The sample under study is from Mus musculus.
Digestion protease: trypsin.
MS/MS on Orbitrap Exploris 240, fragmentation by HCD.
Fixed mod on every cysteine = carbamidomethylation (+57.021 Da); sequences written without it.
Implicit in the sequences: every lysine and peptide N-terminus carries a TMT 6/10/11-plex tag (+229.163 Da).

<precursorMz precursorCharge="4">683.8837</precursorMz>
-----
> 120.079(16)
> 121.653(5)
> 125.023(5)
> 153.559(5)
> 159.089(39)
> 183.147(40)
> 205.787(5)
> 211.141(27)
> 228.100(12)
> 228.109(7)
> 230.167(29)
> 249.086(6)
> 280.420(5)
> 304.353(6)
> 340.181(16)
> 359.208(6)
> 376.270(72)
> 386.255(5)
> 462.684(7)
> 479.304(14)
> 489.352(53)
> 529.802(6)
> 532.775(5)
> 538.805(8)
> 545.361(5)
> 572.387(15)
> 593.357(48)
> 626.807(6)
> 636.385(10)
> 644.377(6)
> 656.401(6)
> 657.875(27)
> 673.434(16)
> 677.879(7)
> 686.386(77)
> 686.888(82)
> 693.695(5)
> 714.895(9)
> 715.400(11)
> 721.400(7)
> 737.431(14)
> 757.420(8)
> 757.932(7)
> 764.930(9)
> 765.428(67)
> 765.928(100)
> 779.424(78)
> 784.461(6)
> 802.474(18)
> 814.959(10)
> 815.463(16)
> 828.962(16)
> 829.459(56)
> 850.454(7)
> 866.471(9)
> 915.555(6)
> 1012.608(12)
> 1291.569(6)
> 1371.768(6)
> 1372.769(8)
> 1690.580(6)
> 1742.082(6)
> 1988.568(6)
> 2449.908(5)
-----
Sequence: EQIKLDEGWVPLETM[Oxidation]IK - near certain
Modifications: oxidation on M15; Calculated monoisotopic mass: 2731.5439 Da; Explained intensity: 63%; Bonds covered: 12 of 16; Source protein: Lupus La protein homolog (Ssb, P32067); Species: Mus musculus; Precursor neutral mass: 2731.506 Da; Residues whose order the peaks leave open: Q2-K4, L5-D6, P11-L12
Fragment annotation: 159.09 is immonium W, 183.15 is int. PL-28, 211.14 is int. PL, 230.17 is cleaved tag, 249.09 is int. TM[Oxidation], 340.18 is int. PLE, 359.21 is b1, 376.27 is y1, 479.30 is b4^2, 489.35 is y2, 529.80 is y7-18^2, 538.81 is y7^2, 572.39 is y3-64, 593.36 is b6^2, 636.39 is y3, 657.88 is b7^2, 673.43 is y4-64, 677.88 is b8-17^2, 686.39 is b8^2, 686.89 is b8^2 13C, 737.43 is y4, 779.42 is b9^2, 802.47 is y5-64, 828.96 is b10^2, 866.47 is y5, 915.56 is y6-64, 1012.61 is y7-64, 1371.77 is b8, 1372.77 is b8 13C